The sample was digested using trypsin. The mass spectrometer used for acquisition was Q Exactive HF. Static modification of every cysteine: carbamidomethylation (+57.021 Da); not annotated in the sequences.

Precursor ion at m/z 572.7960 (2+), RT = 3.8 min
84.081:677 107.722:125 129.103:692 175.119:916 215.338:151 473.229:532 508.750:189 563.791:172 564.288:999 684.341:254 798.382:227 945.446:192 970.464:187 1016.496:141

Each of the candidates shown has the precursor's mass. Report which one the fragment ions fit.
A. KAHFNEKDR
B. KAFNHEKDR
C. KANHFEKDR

Choice B (KAFNHEKDR). Number of matched b and y ions: 6 for A, 8 for B and 6 for C.

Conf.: very strong
Peaks accounted for: {"84.081": "K-NH3 immonium", "175.119": "y1+", "473.229": "y7++", "508.750": "y8++", "563.791": "precursor-H2O++", "564.288": "precursor-NH3++", "684.341": "y5+", "798.382": "y6+", "945.446": "y7+", "970.464": "b8+", "1016.496": "y8+"}